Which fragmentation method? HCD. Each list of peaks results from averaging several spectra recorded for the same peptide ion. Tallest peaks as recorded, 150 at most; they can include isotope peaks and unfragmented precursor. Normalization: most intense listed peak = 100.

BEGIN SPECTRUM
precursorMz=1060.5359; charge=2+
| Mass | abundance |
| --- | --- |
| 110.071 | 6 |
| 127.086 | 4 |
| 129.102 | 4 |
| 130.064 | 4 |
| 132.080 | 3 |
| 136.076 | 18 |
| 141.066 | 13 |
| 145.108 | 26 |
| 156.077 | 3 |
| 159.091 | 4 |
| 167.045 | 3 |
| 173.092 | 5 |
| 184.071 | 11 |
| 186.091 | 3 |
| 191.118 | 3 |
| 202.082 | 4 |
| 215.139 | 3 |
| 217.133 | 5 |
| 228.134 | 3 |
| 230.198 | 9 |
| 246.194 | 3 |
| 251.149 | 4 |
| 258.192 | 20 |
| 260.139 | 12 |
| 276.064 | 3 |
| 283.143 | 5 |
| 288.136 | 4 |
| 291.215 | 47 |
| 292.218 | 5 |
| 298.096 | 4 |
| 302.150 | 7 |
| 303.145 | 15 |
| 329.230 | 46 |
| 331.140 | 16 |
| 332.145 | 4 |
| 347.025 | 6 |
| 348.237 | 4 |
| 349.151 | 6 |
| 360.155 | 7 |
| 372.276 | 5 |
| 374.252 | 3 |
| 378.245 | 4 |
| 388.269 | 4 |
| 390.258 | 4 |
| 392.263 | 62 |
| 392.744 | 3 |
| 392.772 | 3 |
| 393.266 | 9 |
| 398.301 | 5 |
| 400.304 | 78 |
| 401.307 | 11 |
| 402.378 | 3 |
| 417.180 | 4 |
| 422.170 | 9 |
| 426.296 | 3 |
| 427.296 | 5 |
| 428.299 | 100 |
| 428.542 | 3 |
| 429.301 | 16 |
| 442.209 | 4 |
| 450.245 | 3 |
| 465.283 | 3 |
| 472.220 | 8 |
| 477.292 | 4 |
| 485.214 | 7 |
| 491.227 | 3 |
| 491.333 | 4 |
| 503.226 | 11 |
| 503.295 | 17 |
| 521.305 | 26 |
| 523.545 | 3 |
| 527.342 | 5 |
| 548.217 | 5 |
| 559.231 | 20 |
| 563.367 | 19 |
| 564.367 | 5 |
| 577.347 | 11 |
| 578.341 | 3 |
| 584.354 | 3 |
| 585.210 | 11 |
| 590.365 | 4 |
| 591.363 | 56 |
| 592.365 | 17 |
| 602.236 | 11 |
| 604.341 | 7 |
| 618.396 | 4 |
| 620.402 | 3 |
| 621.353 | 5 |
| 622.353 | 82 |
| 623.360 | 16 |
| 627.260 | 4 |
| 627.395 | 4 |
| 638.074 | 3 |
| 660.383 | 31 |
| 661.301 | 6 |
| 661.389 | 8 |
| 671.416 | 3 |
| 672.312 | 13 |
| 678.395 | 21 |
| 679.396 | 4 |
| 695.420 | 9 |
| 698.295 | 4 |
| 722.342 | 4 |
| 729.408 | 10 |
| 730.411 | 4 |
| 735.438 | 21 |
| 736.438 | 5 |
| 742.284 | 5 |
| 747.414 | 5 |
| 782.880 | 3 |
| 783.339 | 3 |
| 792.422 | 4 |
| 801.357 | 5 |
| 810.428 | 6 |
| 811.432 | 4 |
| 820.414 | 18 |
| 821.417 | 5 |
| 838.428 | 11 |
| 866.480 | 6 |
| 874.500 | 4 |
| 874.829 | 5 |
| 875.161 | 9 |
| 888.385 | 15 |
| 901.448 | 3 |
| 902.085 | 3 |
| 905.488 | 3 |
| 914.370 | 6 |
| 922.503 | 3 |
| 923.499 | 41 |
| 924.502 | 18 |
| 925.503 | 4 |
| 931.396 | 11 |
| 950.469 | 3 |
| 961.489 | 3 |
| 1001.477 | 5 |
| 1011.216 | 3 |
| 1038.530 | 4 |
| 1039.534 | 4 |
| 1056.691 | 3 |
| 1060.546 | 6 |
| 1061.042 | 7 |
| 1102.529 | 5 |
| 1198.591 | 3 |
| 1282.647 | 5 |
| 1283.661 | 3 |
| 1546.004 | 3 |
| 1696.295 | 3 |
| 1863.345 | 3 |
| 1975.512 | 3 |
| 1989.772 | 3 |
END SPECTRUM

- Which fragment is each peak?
  - 291.215: y1+
- 392.263: y2+
- 521.305: y3+
- 622.353: y4+
- 735.438: y5+
- 866.480: y6+
- 923.499: y7+
- 1038.530: y8+
- 1282.647: y10+
- 258.192: b1+
- 329.230: b2+
- 428.299: b3+
- 591.363: b4+
- 678.395: b5+
- 838.428: b6+
- 374.252: y2-H2O+
- 503.295: y3-H2O+
- 604.341: y4-H2O+
- 905.488: y7-H2O+
- 660.383: b5-H2O+
- 820.414: b6-H2O+
- 230.198: a1+
- 400.304: a3+
- 563.367: a4+
- 810.428: a6+
- 1060.546: precursor++
- 215.139: internal-IT
- 302.150: internal-GMI
- 332.145: internal-TET
- 360.155: internal-PFD
- 417.180: internal-PFDG
- 548.217: internal-PFDGM
- 661.301: internal-PFDGMI
- 136.076: immonium Y
- 145.108: cleaved tag
- 292.218: y1+ 13C
- 393.266: y2+ 13C
- 401.307: a3+ 13C
- 429.301: b3+ 13C
- 564.367: a4+ 13C
- 592.365: b4+ 13C
- 623.360: y4+ 13C
- 661.389: b5-H2O+ 13C
- 679.396: b5+ 13C
- 736.438: y5+ 13C
- 811.432: a6+ 13C
- 821.417: b6-H2O+ 13C
- 924.502: y7+ 13C
- 925.503: y7+ 13C2
- 1039.534: y8+ 13C
- 1061.042: precursor++ 13C
- 1283.661: y10+ 13C

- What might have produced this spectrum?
  [iTRAQ4plex]-IAVYSC[Carbamidomethyl]PFDGMITETK[iTRAQ4plex], 99%

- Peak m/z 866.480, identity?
  m/z: 866.480 | Ion: y6+ | Description: the last 6 residues (MITETK), charge 1+

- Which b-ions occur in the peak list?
  b1, b2, b3, b4, b5 and b6.